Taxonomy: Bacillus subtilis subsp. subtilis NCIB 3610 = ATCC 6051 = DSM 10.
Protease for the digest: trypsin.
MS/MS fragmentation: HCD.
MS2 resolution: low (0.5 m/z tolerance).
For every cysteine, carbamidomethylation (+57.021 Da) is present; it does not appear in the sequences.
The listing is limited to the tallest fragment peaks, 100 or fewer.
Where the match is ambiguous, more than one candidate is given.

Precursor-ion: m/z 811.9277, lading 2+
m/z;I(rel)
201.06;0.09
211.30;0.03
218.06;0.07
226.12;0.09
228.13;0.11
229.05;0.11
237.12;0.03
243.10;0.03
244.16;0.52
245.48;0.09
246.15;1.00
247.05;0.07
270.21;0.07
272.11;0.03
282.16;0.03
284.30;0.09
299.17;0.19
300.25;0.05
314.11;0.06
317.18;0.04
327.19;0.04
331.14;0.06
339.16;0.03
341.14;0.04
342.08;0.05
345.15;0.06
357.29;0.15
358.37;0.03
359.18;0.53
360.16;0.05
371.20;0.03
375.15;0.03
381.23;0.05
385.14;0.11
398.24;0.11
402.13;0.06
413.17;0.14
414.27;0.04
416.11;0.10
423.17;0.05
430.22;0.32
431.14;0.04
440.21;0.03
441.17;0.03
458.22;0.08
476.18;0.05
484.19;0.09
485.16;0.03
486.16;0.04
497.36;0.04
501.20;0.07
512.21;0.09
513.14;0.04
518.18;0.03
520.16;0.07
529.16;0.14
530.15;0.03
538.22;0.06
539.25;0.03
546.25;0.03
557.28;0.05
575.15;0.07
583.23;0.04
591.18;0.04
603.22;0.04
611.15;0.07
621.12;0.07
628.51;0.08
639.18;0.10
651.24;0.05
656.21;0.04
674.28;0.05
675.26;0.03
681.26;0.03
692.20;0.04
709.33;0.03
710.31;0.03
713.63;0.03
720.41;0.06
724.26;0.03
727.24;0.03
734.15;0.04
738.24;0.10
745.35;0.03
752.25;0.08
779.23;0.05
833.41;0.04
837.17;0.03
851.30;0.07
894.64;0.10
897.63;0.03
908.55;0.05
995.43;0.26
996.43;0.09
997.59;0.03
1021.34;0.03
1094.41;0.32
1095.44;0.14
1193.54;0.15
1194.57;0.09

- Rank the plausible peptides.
  MNIAVVTDSTAYIPK
Assignment confidence: firm
Not ruled out: none close

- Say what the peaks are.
  a2: 218.06
y2-18: 226.12
b2-18: 228.13
b2-17: 229.05
y2: 244.16
b2: 246.15
a3: 331.14
b3-18: 341.14
b3-17: 342.08
y3: 357.29
y3+i: 358.37
b3: 359.18
b3+i: 360.16
a4: 402.13
b4-17: 413.17
b4-17+i: 414.27
b4: 430.22
b4+i: 431.14
a5: 501.20
b5-17: 512.21
b5-17+i: 513.14
b5: 529.16
b5+i: 530.15
y8: 894.64
y9: 995.43
y9+i: 996.43
y10: 1094.41
y10+i: 1095.44
y11: 1193.54
y11+i: 1194.57

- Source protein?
  Protein DegV (degV, P32436), residues 1 to 15.

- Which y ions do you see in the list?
  y2, y3, y8, y9, y10 and y11.

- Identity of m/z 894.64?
  The annotation at m/z 894.64 is y8, which stands for the last 8 residues (DSTAYIPK), charge 1+.